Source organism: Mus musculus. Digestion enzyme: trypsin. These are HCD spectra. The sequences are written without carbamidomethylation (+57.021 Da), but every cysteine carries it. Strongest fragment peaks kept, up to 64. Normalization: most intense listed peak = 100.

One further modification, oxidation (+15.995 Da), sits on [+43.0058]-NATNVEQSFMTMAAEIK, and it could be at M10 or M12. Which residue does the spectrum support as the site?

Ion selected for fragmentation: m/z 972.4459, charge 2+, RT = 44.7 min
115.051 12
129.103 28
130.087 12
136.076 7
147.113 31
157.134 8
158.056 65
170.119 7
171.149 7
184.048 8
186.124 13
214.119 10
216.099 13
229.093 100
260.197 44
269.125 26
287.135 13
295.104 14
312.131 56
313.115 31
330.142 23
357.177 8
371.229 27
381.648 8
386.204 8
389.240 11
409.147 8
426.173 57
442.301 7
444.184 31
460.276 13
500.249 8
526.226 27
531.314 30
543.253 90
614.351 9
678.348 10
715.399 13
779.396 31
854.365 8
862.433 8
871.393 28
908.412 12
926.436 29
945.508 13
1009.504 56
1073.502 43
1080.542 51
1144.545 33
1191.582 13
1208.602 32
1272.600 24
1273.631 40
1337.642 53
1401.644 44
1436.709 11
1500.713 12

The peptide is [+43.0058]-NATNVEQSFMTM[+15.9949]AAEIK; the site is M12. The ions y6 at 678.348 and y7 at 779.396 fit M12 and not M10.

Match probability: 0.90
Annotation:
m/z 129.103: y1-H2O
m/z 130.087: y1-NH3
m/z 147.113: y1
m/z 158.056: b1
m/z 186.124: internal NV-CO
m/z 214.119: internal NV
m/z 216.099: internal TN
m/z 229.093: b2
m/z 260.197: y2
m/z 269.125: internal ATN-H2O
m/z 287.135: internal ATN
m/z 312.131: b3-H2O
m/z 313.115: b3-NH3
m/z 330.142: b3
m/z 357.177: internal VEQ
m/z 371.229: y3-H2O
m/z 386.204: internal ATNV
m/z 389.240: y3
m/z 426.173: b4-H2O
m/z 444.184: b4
m/z 460.276: y4
m/z 526.226: b5-NH3
m/z 531.314: y5
m/z 543.253: b5
m/z 614.351: y6-CH4SO
m/z 678.348: y6
m/z 715.399: y7-CH4SO
m/z 779.396: y7
m/z 1080.542: y10-CH4SO
m/z 1144.545: y10
m/z 1208.602: y11-CH4SO
m/z 1272.600: y11
m/z 1337.642: y12-CH4SO
m/z 1401.644: y12
m/z 1436.709: y13-CH4SO
m/z 1500.713: y13